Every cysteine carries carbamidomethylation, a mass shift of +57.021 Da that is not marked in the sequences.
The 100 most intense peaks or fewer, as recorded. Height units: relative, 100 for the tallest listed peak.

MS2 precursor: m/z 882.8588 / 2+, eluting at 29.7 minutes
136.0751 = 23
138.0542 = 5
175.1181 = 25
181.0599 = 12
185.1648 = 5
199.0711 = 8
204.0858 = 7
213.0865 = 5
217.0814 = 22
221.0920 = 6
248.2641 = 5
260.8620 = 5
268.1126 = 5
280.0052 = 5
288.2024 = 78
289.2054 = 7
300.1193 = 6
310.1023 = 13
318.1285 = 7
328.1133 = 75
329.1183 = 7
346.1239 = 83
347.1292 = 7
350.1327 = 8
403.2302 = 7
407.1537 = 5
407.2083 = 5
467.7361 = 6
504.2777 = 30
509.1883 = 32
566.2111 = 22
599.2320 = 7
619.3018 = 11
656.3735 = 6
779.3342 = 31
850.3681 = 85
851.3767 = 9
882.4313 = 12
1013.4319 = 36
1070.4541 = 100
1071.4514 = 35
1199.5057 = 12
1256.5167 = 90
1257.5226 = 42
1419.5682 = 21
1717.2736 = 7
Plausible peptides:
1. (+27.99)-STEYGEGYACDTDLR	85%
PTMs: formylation on the N-terminus; Formula: C72H105N19O31S; Error: +4.9 ppm; Protein match: Uromodulin (UMOD, P07911); Position in protein: 186-200; Neutral mass: 1763.703 Da; Stretches of unproven order: S1-T2
Identified fragments:
y9: 1070.4541
y11: 1256.5167
y7: 850.3681
b3: 346.1239
y2: 288.2024
b3-H2O: 328.1133
y11 iso1: 1257.5226
y8: 1013.4319
y9 iso1: 1071.4514
b4: 509.1883
y6: 779.3342
y4: 504.2777
y1: 175.1181
Imm-Y: 136.0751
b5: 566.2111
b2: 217.0814
y12: 1419.5682
y10: 1199.5057
y5: 619.3018
y7 iso1: 851.3767
b2-H2O: 199.0711
int(EYG): 350.1327
y3: 403.2302
a3: 318.1285
b3 iso1: 347.1292
y2 iso1: 289.2054
b3-H2O iso1: 329.1183
int(YG): 221.0920
int(YGEG): 407.1537

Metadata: Taxonomy: Homo sapiens. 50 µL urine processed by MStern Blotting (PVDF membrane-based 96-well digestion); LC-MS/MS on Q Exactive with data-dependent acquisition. Recorded for this sample: material: urine; time: within 72 hours of birth; extract: MStern Blotting tryptic digest. The digest was prepared with trypsin. Acquired on Q Exactive with HCD.